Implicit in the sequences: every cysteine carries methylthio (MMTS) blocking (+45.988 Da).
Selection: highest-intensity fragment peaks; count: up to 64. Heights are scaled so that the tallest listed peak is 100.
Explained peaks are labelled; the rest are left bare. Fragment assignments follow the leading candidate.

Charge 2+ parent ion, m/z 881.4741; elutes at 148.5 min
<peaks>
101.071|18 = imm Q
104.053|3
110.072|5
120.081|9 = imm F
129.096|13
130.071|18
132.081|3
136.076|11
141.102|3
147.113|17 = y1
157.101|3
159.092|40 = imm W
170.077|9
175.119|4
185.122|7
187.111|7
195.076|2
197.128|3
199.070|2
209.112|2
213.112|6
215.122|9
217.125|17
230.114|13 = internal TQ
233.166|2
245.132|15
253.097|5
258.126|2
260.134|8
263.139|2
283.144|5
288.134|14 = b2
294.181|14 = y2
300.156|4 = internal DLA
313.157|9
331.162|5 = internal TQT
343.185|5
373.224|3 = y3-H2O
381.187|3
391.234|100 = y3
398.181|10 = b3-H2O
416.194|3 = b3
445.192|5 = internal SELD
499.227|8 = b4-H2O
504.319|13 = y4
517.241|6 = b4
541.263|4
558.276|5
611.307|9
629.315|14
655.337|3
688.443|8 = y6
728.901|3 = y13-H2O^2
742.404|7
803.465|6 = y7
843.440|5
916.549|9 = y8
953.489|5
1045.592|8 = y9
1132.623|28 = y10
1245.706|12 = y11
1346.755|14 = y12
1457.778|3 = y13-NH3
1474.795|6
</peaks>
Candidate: WTQTLSELDLAIPFK (0.99)
Share of listed intensity explained: 61%; Cleavages seen: 12 of 14; Protein match: Nuclear migration protein nudC (NUDC, Q5ZIN1); Position in protein: 184-198; Protein's organism: Gallus gallus

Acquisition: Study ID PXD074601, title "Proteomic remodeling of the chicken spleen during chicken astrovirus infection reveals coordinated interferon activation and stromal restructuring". In terms of species, the sample is from Gallus gallus. Conditions of this sample: strain: specific-pathogen-free White Leghorn; material: spleen; time: 4 days post-infection. Cleaved with trypsin. The spectra were recorded on Q Exactive.